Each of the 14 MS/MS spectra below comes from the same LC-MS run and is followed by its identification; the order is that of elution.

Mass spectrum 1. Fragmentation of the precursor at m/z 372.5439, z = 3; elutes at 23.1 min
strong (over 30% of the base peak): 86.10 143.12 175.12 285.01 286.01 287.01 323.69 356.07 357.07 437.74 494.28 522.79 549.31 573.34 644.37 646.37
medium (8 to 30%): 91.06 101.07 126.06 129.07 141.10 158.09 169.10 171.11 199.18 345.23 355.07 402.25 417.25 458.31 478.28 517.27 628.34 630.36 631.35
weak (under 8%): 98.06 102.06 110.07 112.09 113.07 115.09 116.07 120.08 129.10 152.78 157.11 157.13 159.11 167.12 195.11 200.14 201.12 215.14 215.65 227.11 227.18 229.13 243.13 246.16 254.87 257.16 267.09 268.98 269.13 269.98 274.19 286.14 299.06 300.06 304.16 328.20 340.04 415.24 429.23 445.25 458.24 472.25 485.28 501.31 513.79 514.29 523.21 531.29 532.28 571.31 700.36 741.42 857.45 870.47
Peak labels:
175.12	y1
304.16	y2
417.25	y3
532.28	y4
631.35	y5
437.74	y7^2
494.28	y8^2
522.79	y9^2
129.07	b2
157.11	y1-H2O
158.09	y1-NH3
857.45	y7-NH3
513.79	y9-H2O^2
514.29	y9-NH3^2
101.07	a2
458.24	int SRVD
86.10	L/I immonium
102.06	E immonium
112.09	R-NH3 immonium
Peptide call: AGISRVDIER, 0.99
Mods: none
Formula: C46H82N16O16
Theoretical neutral mass: 1114.6095 Da
Explained intensity: 31%
Cleavages seen: 8 of 9
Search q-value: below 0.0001
Taxon: Frankia alni
Neutral mass: 1114.610 Da
Order not fixed by the main ion series: S4-R5
Probably co-isolated: LIDGAVR (2+, m/z 372.22): b2 227.18, y2 274.19, y3 345.23, y4 402.25, y5 517.27, y6 630.36

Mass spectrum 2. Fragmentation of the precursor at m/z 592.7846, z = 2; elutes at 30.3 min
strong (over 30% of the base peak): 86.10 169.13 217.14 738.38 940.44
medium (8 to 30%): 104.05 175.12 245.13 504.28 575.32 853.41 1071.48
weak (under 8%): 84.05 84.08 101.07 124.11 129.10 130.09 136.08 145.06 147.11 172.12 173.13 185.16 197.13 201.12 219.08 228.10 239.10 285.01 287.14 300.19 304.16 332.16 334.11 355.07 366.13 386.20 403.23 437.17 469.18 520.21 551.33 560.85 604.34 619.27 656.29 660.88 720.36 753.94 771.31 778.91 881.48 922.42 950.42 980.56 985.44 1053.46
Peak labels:
175.12	y1
304.16	y2
403.23	y3
504.28	y4
575.32	y5
738.38	y6
853.41	y7
940.44	y8
1071.48	y9
245.13	b2
332.16	b3
287.14	y2-NH3
386.20	y3-NH3
922.42	y8-H2O
1053.46	y9-H2O
217.14	a2
173.13	int TV-CO
201.12	int TV
219.08	int MS
334.11	int MSD
366.13	int SDY
437.17	int SDYA
84.05	E-H2O immonium
86.10	L/I immonium
104.05	M immonium
136.08	Y immonium
Peptide call: IMSDYATVER, 0.99
Mods: none
Formula: C50H81N13O18S
Theoretical neutral mass: 1183.5543 Da
Explained intensity: 74%
Cleavages seen: 9 of 9
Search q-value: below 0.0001
Taxon: Frankia alni
Neutral mass: 1183.555 Da
Order not fixed by the main ion series: none

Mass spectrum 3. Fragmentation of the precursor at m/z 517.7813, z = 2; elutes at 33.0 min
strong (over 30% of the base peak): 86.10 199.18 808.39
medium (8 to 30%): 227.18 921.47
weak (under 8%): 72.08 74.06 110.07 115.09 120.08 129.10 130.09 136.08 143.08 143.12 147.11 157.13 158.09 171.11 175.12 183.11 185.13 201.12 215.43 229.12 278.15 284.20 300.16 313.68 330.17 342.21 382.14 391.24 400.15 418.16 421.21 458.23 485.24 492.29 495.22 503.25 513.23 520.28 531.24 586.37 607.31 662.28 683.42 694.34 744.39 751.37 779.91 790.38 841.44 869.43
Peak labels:
147.11	y1
278.15	y2
391.24	y3
520.28	y4
607.31	y5
694.34	y6
751.37	y7
808.39	y8
921.47	y9
227.18	b2
284.20	b3
129.10	y1-H2O
130.09	y1-NH3
790.38	y8-H2O
199.18	a2
143.12	int LG-CO
171.11	int LG
330.17	int SEI
86.10	L/I immonium
Peptide call: ILGGSSEIMK, 0.99
Mods: none
Formula: C44H79N11O15S
Theoretical neutral mass: 1033.5478 Da
Explained intensity: 73%
Cleavages seen: 9 of 9
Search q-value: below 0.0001
Taxon: Frankia alni
Neutral mass: 1033.548 Da
Order not fixed by the main ion series: none

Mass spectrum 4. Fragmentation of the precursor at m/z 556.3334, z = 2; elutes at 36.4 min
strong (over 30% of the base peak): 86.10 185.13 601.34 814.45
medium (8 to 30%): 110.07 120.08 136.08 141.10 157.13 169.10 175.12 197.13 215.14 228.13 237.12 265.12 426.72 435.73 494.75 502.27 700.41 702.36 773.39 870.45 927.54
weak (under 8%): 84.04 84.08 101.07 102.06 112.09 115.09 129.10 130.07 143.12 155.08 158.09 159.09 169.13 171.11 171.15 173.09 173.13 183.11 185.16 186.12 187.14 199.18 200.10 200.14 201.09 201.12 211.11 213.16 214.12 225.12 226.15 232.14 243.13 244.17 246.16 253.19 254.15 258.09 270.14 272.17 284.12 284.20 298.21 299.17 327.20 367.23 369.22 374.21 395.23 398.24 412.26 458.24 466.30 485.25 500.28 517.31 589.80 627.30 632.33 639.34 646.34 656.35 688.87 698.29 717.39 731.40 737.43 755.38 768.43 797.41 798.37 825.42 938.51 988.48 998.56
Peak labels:
175.12	y1
246.16	y2
374.21	y3
502.27	y4
601.34	y5
700.41	y6
814.45	y7
927.54	y8
185.13	b2
298.21	b3
412.26	b4
158.09	y1-NH3
485.25	y4-NH3
395.23	b4-NH3
157.13	a2
186.12	int NV-CO
200.10	int QA
200.14	int IN-CO
214.12	int NV
228.13	int IN
299.17	int AIN
327.20	int INV
398.24	int AINV
84.04	Q-NH3 immonium
86.10	L/I immonium
101.07	Q immonium
112.09	R-NH3 immonium
Peptide call: LAINVVQQAR, 0.99
Mods: none
Formula: C48H86N16O14
Theoretical neutral mass: 1110.6509 Da
Explained intensity: 53%
Cleavages seen: 8 of 9
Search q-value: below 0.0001
Taxon: Frankia alni
Neutral mass: 1110.652 Da
Order not fixed by the main ion series: L1-A2

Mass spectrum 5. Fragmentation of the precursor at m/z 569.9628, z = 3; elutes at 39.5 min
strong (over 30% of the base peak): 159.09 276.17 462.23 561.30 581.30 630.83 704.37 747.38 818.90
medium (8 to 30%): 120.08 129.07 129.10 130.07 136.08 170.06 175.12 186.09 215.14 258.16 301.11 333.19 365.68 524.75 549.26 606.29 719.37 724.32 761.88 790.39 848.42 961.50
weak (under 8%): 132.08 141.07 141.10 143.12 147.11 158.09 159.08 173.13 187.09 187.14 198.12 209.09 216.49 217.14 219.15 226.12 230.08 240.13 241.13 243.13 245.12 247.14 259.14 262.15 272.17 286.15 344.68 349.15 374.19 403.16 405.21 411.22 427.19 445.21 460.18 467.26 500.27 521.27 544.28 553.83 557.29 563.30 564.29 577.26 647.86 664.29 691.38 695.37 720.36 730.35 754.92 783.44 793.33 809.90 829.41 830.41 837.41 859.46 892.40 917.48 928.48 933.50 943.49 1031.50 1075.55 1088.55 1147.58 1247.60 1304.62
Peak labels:
175.12	y1
276.17	y2
405.21	y3
462.23	y4
561.30	y5
747.38	y6
374.19	y6^2
917.48	y8
243.13	b2
557.29	b5
848.42	b8
961.50	b9
1147.58	b10
158.09	y1-NH3
259.14	y2-NH3
445.21	y4-NH3
730.35	y6-NH3
365.68	y6-NH3^2
830.41	b8-H2O
943.49	b9-H2O
215.14	a2
933.50	a9
258.16	int WV-CO
286.15	int WV
349.15	int GYAG
136.08	Y immonium
159.09	W immonium
Peptide call: IEKEGYAGIWVGETR, 0.99
Mods: none
Formula: C77H118N20O24
Theoretical neutral mass: 1706.8628 Da
Explained intensity: 46%
Cleavages seen: 10 of 14
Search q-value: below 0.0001
Taxon: Frankia alni
Neutral mass: 1706.867 Da
Order not fixed by the main ion series: I1-E2, K3-G5, Y6-A7
Probably co-isolated: AGGDFVLRVEDTDASR (3+, m/z 569.95): b2 129.07, b3 186.09, y2 262.15, b4 301.11, y3 333.19, y5 549.26, y6 664.29, y7 793.33, y8 892.40

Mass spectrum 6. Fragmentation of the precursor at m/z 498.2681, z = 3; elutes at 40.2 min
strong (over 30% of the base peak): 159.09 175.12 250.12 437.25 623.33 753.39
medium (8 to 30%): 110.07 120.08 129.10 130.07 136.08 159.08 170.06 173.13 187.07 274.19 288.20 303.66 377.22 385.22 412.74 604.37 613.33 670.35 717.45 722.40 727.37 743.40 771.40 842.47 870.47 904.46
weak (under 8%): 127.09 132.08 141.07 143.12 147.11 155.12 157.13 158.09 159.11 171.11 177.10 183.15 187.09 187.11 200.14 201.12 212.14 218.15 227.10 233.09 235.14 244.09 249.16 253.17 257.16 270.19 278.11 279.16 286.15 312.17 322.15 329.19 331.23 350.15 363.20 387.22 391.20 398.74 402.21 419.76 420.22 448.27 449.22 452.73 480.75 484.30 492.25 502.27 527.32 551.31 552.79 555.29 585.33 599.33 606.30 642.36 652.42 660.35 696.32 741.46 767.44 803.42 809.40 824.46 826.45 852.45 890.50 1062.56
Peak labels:
175.12	y1
274.19	y2
437.25	y3
623.33	y4
312.17	y4^2
722.40	y5
270.19	b2
385.22	b3
613.33	b5
670.35	b6
771.40	b7
870.47	b8
158.09	y1-NH3
257.16	y2-NH3
420.22	y3-NH3
606.30	y4-NH3
303.66	y4-NH3^2
253.17	b2-NH3
127.09	b2-NH3^2
753.39	b7-H2O
852.45	b8-H2O
642.36	a6
743.40	a7
842.47	a8
141.07	int GT-H2O
159.08	int GT
173.13	int TV-CO
201.12	int TV
286.15	int VW
322.15	int WY-CO
350.15	int WY
449.22	int VWY
136.08	Y immonium
159.09	W immonium
Peptide call: LRDVEGTVWYVR, 0.99
Mods: none
Formula: C68H105N19O19
Theoretical neutral mass: 1491.7834 Da
Explained intensity: 56%
Cleavages seen: 9 of 11
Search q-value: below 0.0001
Taxon: Frankia alni
Neutral mass: 1491.782 Da
Order not fixed by the main ion series: L1-R2, V4-E5
Probably co-isolated: DAGFTVTGFHSTVR (3+, m/z 498.92): b2 187.07, b3 244.09, y5 599.33, y7 803.42, y8 904.46

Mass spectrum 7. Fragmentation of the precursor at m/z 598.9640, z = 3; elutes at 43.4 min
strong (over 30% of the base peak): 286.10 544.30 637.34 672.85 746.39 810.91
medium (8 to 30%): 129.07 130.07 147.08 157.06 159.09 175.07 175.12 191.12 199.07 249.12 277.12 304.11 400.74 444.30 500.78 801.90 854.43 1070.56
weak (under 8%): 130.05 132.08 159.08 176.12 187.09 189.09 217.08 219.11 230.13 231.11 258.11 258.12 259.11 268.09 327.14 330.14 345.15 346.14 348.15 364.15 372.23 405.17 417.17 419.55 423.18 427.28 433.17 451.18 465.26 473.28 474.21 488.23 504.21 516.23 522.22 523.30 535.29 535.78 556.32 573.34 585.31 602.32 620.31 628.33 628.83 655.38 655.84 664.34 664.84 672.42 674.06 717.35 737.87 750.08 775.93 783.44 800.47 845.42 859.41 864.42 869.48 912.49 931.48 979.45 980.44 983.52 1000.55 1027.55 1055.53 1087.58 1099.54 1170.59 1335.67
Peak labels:
175.12	y1
444.30	y3
573.34	y4
672.42	y5
800.47	y6
400.74	y6^2
465.26	y7^2
1000.55	y8
500.78	y8^2
1087.58	y9
544.30	y9^2
637.34	y10^2
672.85	y11^2
746.39	y12^2
810.91	y13^2
854.43	y14^2
175.07	b2
304.11	b3
451.18	b4
522.22	b5
427.28	y3-NH3
556.32	y4-NH3
783.44	y6-NH3
912.49	y7-NH3
983.52	y8-NH3
1070.56	y9-NH3
535.29	y9-H2O^2
535.78	y9-NH3^2
628.33	y10-H2O^2
628.83	y10-NH3^2
664.34	y11-NH3^2
737.87	y12-NH3^2
801.90	y13-H2O^2
845.42	y14-H2O^2
157.06	b2-H2O
286.10	b3-H2O
433.17	b4-H2O
504.21	b5-H2O
147.08	a2
423.18	a4
159.08	int SA
189.09	int SE-CO
191.12	int FA-CO
199.07	int SE-H2O
217.08	int SE
219.11	int FA
230.13	int AW-CO
249.12	int EF-CO
258.11	int EQ
258.12	int AW
259.11	int EF-H2O
277.12	int EF
346.14	int SEF-H2O
348.15	int EFA
364.15	int SEF
159.09	W immonium
664.84	y11-NH3^2 13C
Peptide call: SSEFAWSAEQVELRR, 0.99
Mods: none
Formula: C78H119N23O26
Theoretical neutral mass: 1793.8697 Da
Explained intensity: 89%
Cleavages seen: 13 of 14
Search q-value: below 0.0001
Taxon: Frankia alni
Neutral mass: 1793.870 Da
Order not fixed by the main ion series: L13-R14

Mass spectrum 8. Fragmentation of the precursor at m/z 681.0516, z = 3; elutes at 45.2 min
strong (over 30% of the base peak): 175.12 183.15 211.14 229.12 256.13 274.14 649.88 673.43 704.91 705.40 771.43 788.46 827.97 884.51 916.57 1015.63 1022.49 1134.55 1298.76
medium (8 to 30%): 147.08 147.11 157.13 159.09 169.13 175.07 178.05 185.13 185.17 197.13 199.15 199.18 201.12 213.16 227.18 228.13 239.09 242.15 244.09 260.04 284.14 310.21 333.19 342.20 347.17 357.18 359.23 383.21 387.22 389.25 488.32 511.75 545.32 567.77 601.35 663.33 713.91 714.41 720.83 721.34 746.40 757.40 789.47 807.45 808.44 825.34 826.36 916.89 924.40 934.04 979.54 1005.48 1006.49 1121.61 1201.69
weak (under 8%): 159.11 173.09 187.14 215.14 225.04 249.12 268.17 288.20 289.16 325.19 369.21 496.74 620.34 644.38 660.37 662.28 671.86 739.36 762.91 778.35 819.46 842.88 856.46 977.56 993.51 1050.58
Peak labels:
175.12	y1
288.20	y2
389.25	y3
488.32	y4
673.43	y6
788.46	y7
1015.63	y9
601.35	y10^2
1298.76	y11
649.88	y11^2
713.91	y12^2
771.43	y13^2
827.97	y14^2
884.51	y15^2
934.04	y16^2
977.56	y17^2
175.07	b2
274.14	b3
387.22	b4
704.91	y12-H2O^2
705.40	y12-NH3^2
762.91	y13-NH3^2
819.46	y14-NH3^2
256.13	b3-H2O
369.21	b4-H2O
147.08	a2
359.23	a4
185.17	int VL-CO
187.14	int TI-CO
197.13	int TI-H2O
199.18	int LL-CO
201.12	int VT
213.16	int VL
215.14	int TI
227.18	int LL
229.12	int LD
244.09	int DQ
284.14	int PW
342.20	int LLD
357.18	int LDQ
383.21	int PWV
159.09	W immonium
714.41	y12^2 13C
Peptide call: SSVLLDQPWVKDGKVTIR, 0.99
Mods: none
Formula: C92H153N25O27
Theoretical neutral mass: 2040.1368 Da
Explained intensity: 60%
Cleavages seen: 15 of 17
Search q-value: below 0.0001
Taxon: Frankia alni
Neutral mass: 2040.133 Da
Order not fixed by the main ion series: V10-K11, G13-K14
Probably co-isolated: INPLVYAEDGDR (2+, m/z 681.34): b2 228.13, b3 325.19, y3 347.17, y6 662.28, y7 825.34, y8 924.40

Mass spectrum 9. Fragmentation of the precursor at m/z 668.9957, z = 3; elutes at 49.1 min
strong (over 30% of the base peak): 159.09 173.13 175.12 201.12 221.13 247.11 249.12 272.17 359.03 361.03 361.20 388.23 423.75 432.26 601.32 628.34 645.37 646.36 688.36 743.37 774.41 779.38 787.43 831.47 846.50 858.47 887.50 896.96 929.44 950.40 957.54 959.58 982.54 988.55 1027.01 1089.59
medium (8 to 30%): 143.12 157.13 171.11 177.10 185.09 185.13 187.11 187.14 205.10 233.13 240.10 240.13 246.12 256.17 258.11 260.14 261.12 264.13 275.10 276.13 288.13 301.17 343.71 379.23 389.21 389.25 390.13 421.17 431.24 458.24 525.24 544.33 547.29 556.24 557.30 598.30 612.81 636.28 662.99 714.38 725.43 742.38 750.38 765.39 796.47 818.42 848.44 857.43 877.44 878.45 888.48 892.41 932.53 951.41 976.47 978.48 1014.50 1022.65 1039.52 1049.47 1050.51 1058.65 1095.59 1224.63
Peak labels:
175.12	y1
432.26	y4
547.29	y5
646.36	y6
831.47	y8
932.53	y9
1095.59	y10
1224.63	y11
612.81	y11^2
750.38	y13^2
857.43	y15^2
628.34	y6-H2O
275.10	b2-NH3
390.13	b3-NH3
264.13	a2
662.99	parent-H2O^3
Peptide call: QYDVFQEYTGKVDGLSR, 0.99
Mods: none
Formula: C89H133N23O30
Theoretical neutral mass: 2003.9589 Da
Explained intensity: 15%
Cleavages seen: 10 of 16
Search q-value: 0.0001
Taxon: Frankia alni
Neutral mass: 2003.965 Da
Order not fixed by the main ion series: Q1-Y2, D3-V4, F5-Q6, G10-K11, G14-S16
Probably co-isolated: TFTTLETLANAR (2+, m/z 669.36): b2 249.12, y4 431.24, y5 544.33, y6 645.37, y7 774.41, y8 887.50, y9 988.55, y10 1089.59

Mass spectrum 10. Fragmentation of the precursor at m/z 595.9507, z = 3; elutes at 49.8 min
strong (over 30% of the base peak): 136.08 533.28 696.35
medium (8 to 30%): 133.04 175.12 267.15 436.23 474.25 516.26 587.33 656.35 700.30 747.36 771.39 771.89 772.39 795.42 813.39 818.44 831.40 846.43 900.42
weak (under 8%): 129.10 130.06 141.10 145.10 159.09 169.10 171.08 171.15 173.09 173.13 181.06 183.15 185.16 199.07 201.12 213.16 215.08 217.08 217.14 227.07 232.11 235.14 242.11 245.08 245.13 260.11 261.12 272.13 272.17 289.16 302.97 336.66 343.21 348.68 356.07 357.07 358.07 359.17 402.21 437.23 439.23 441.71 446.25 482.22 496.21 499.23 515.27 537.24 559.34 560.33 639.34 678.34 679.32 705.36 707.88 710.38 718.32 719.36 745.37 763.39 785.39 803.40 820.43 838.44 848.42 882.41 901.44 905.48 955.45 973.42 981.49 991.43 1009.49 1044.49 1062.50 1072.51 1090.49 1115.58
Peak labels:
175.12	y1
289.16	y2
436.23	y3
533.28	y4
267.15	y4^2
696.35	y5
348.68	y5^2
795.42	y6
955.45	y7
771.39	y12^2
245.08	b2
718.32	b6
831.40	b7
991.43	b8
496.21	b8^2
1090.49	b9
272.13	y2-NH3
515.27	y4-H2O
516.26	y4-NH3
679.32	y5-NH3
227.07	b2-H2O
537.24	b5-H2O
700.30	b6-H2O
813.39	b7-H2O
973.42	b8-H2O
217.08	a2
803.40	a7
1062.50	a9
217.14	int PF-CO
232.11	int C(cam)V-CO
245.13	int PF
260.11	int C(cam)V
261.12	int YP
359.17	int PFN
474.25	int PRGY
587.33	int PRGYI
747.36	int PRGYIC(cam)
133.04	C(cam) immonium
136.08	Y immonium
771.89	y12^2 13C
772.39	y12^2 13C2
Peptide call: EDPRGYIC(cam)VYPFNR, 0.99
Mods: carbamidomethylation on C8
Formula: C80H116N22O23S
Theoretical neutral mass: 1784.8304 Da
Explained intensity: 68%
Cleavages seen: 9 of 13
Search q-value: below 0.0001
Taxon: Frankia alni
Neutral mass: 1784.830 Da
Order not fixed by the main ion series: E1-D2, P3-Y6

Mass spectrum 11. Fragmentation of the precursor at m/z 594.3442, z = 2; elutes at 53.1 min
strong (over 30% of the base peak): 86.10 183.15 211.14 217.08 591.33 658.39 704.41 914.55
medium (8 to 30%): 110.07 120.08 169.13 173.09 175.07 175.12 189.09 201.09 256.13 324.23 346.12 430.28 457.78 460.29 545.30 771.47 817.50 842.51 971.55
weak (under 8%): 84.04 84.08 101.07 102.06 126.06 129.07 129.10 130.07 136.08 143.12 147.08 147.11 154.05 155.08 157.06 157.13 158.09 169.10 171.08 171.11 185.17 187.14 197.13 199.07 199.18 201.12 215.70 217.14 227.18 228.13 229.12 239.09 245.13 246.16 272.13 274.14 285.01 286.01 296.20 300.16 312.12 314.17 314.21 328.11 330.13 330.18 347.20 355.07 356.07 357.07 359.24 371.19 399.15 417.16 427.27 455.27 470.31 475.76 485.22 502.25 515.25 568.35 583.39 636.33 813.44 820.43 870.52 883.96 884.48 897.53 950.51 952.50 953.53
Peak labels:
175.12	y1
246.16	y2
347.20	y3
460.29	y4
591.33	y5
704.41	y6
817.50	y7
914.55	y8
457.78	y8^2
175.07	b2
274.14	b3
371.19	b4
158.09	y1-NH3
330.18	y3-NH3
897.53	y8-NH3
157.06	b2-H2O
256.13	b3-H2O
147.08	a2
155.08	int TA-H2O
169.13	int VP-CO
173.09	int TA
183.15	int PI-CO
197.13	int VP
199.18	int II-CO
211.14	int PI
217.14	int IM-CO
227.18	int II
245.13	int IM
324.23	int PII
455.27	int PIIM
568.35	int PIIML
86.10	L/I immonium
Peptide call: SSVPIIMLTAR, 0.99
Mods: none
Formula: C52H94N14O15S
Theoretical neutral mass: 1186.6744 Da
Explained intensity: 59%
Cleavages seen: 9 of 10
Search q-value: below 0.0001
Taxon: Frankia alni
Neutral mass: 1186.674 Da
Order not fixed by the main ion series: none

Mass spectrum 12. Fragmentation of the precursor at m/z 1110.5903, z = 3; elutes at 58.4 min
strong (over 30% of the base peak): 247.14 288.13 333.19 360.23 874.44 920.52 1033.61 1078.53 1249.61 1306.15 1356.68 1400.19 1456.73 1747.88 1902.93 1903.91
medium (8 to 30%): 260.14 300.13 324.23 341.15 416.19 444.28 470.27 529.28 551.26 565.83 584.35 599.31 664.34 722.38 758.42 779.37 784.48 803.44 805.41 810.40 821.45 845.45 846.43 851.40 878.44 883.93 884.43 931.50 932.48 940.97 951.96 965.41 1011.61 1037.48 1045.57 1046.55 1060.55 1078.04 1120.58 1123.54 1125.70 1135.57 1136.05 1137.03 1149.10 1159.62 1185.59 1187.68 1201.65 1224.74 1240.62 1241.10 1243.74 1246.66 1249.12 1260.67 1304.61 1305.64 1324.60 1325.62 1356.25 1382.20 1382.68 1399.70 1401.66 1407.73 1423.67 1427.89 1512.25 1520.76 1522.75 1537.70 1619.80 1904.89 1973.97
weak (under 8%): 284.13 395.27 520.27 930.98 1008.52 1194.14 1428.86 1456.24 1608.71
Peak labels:
470.27	y4
599.31	y5
851.40	y7
1037.48	y8
1423.67	y11
1522.75	y12
1619.80	y13
810.40	y13^2
1902.93	y16
951.96	y16^2
1149.10	y20^2
722.38	b7
821.45	b8
920.52	b9
1033.61	b10
565.83	b11^2
1243.74	b12
1246.66	y22-NH3^2
803.44	b8-H2O
284.13	int APD
324.23	int LPL
395.27	int PLLA
Peptide call: LALHAESVVLPLLAPDAPVVTWWHDEPPTR, 0.99
Mods: none
Formula: C156H237N39O42
Theoretical neutral mass: 3328.7608 Da
Explained intensity: 20%
Cleavages seen: 14 of 29
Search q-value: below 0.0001
Taxon: Frankia alni
Neutral mass: 3328.749 Da
Order not fixed by the main ion series: L1-S7, L13-A14, P15-A17, V20-W22, H24-D25, P27-R30

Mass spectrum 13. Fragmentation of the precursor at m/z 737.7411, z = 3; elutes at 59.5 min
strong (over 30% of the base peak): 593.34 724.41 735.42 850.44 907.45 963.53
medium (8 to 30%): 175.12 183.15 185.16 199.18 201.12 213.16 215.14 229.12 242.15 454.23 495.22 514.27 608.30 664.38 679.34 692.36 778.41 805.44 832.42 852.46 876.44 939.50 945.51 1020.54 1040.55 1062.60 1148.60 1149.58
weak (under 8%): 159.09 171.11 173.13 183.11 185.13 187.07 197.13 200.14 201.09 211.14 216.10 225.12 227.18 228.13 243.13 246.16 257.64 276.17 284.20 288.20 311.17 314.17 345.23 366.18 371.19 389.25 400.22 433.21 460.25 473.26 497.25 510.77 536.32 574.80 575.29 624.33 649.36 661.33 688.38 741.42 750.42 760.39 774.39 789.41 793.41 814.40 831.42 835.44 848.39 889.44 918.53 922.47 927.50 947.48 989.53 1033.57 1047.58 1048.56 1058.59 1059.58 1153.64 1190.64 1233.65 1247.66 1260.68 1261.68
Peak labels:
175.12	y1
514.27	y5
257.64	y5^2
724.41	y7
852.46	y8
939.50	y9
1040.55	y10
1153.64	y11
201.12	b2
400.22	b4
832.42	b8
945.51	b9
1058.59	b10
497.25	y5-NH3
835.44	y8-NH3
922.47	y9-NH3
183.11	b2-H2O
311.17	b3-H2O
927.50	b9-H2O
173.13	a2
284.20	int VAL
433.21	int AFDV
Peptide call: ISQAFDVALLLTSQPLPAGNR, 0.99
Mods: none
Formula: C99H163N27O30
Theoretical neutral mass: 2210.2059 Da
Explained intensity: 28%
Cleavages seen: 11 of 20
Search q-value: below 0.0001
Taxon: Frankia alni
Neutral mass: 2210.201 Da
Order not fixed by the main ion series: I1-S2, Q3-A4, F5-A8, P15-L16, P17-N20

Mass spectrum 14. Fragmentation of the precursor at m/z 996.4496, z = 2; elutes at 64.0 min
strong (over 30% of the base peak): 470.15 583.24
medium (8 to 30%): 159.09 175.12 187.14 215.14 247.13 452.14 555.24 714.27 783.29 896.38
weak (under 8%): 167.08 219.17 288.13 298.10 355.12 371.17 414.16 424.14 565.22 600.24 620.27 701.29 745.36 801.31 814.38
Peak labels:
247.13	y2
298.10	b3
355.12	b4
470.15	b5
583.24	b6
714.27	b7
801.31	b8
452.14	b5-H2O
565.22	b6-H2O
783.29	b8-H2O
896.38	b9-H2O
555.24	a6
187.14	int TI-CO
215.14	int TI
288.13	int TW
159.09	W immonium
Peptide call: (pyro)-QGEGDLMSLISGGETWTID, 0.90
Mods: cyclisation to pyroglutamate on the N-terminus
Formula: C85H130N20O33S
Theoretical neutral mass: 1990.8830 Da
Explained intensity: 88%
Cleavages seen: 7 of 18
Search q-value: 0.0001
Taxon: Frankia alni
Neutral mass: 1990.885 Da
Order not fixed by the main ion series: Q1-E3, L9-T17, I18-D19

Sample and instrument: The sample material stems from Frankia alni ACN14a. The sample: strain: ACN14a. Digestion of the proteins employed trypsin. Spectra were acquired on Q Exactive.